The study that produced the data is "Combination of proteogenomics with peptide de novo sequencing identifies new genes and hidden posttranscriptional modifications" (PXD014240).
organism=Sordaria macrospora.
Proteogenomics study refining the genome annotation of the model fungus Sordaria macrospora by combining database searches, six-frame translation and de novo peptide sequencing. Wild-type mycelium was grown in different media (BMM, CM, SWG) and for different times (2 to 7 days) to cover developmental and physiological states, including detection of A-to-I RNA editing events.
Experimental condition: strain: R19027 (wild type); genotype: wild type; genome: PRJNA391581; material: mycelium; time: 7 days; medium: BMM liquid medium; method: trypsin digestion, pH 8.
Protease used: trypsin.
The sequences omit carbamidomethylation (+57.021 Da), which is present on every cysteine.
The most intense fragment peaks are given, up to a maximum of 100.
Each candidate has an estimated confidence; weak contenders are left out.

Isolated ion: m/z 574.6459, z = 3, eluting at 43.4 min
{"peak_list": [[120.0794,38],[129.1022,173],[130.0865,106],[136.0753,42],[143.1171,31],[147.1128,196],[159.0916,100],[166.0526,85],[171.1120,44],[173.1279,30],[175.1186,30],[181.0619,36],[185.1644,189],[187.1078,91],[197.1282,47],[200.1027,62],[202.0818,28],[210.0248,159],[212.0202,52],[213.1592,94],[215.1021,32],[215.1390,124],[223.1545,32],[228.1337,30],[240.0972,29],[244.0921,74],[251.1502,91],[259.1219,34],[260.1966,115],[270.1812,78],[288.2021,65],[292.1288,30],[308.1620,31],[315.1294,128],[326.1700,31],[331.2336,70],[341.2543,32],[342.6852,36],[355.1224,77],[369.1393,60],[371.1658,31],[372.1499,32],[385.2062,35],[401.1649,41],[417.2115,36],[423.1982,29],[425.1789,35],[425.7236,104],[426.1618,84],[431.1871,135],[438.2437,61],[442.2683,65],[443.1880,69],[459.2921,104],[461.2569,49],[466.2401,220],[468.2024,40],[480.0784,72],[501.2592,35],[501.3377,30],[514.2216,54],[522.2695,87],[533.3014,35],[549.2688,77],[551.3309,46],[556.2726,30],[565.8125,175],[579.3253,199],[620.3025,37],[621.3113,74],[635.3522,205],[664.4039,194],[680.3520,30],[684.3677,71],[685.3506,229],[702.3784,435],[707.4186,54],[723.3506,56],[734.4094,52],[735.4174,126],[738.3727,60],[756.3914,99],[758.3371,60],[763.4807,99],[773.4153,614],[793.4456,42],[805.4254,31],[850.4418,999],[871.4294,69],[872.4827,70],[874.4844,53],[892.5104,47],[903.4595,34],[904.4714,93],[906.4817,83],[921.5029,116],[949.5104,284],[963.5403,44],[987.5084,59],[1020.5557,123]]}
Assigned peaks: 129.1022 y1-18, 130.0865 y1-17, 143.1171 internal IG-28, 147.1128 y1, 171.1120 internal IG, 187.1078 internal VD-28, 200.1027 internal AQ, 215.1021 internal VD, 223.1545 internal LH-28, 244.0921 internal QD, 251.1502 internal LH, 260.1966 y2, 270.1812 internal IGV, 315.1294 internal AQD, 331.2336 y3, 342.6852 y6-18(2+), 372.1499 internal QDQ, 385.2062 internal IGVD, 417.2115 b8-17(2+), 425.7236 b8(2+), 438.2437 a4, 442.2683 y4-17, 443.1880 internal AQDQ, 459.2921 y4, 466.2401 b4, 551.3309 a5, 579.3253 b5, 684.3677 y6-18, 685.3506 y6-17, 702.3784 y6, 707.4186 a7, 723.3506 b14-17(2+), 735.4174 b7, 756.3914 y7-17, 773.4153 y7, 850.4418 b8, 872.4827 y8, 949.5104 b9, 987.5084 y9, 1020.5557 b10
Putative peptide: SQLHIGVDVAQDQAIK [99%]
Calculated monoisotopic mass: 1720.9108 Da
Precursor mass error: +2.9 ppm
Intensity explained: 59%
Bond coverage: 10 of 15
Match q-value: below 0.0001
From protein: MSC1 protein (SMACR_07332, A0A8S8ZCX6)
Organism: Sordaria macrospora
Order not fixed by the main ion series: S1-H4, G6-V7, Q11-D12